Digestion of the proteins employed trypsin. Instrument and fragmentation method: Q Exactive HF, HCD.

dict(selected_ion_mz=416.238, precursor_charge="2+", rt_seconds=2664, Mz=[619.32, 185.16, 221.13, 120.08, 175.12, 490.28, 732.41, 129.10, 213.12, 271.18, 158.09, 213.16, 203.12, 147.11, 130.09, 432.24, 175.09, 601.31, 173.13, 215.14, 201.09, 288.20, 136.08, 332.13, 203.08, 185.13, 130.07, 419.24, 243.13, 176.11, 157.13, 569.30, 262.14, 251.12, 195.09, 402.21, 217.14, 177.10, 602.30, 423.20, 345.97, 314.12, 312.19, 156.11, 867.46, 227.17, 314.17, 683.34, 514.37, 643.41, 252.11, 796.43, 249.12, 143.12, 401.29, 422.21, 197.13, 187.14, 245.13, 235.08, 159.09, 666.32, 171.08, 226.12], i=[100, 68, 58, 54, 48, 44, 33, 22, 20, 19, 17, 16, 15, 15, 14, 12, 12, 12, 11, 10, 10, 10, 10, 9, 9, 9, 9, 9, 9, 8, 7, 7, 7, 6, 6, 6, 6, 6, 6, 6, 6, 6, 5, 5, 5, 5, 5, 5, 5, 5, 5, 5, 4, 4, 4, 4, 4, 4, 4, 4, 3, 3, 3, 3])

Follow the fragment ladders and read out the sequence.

The precursor's neutral mass is 830.461 Da, given m/z 416.238 and charge 2+.

Start at 19.018 (water plus a proton) and follow the y series from the C-terminus:
y1 175.12: +156.10 = R
y2 288.20: +113.08 = L/I
y3 419.24: +131.04 = M
y4 490.28: +71.04 = A
y5 619.32: +129.04 = E
y6 732.41: +113.09 = L/I
How far from the last y ion to MH+? 99.06 = V

The peptide that matches is VLEAMLR, with a calculated mass of 830.468 Da. Caveat: nothing in these steps tells L from I.

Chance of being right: 99%
Explained peaks: y1-NH3+ = 158.09; int AM-CO = 175.09; y1+ = 175.12; a2+ = 185.16; int EA = 201.09; int AM = 203.08; b2+ = 213.16; int LE-CO = 215.14; int ML-CO = 217.14; int LE = 243.13; int ML = 245.13; y2-NH3+ = 271.18; y2+ = 288.20; int EAM-H2O = 314.12; int LEA = 314.17; int EAM = 332.13; y3-NH3+ = 402.21; y3+ = 419.24; y4+ = 490.28; y5-H2O+ = 601.31; y5+ = 619.32; y6+ = 732.41
Likely co-fragmented peptide: TFMALNHGLDK, 3+, precursor 416.21. Ions: y1+ = 147.11; b2+ = 249.12; y2+ = 262.14; y4+ = 432.24; y5+ = 569.30; y6+ = 683.34; y7+ = 796.43; y8+ = 867.46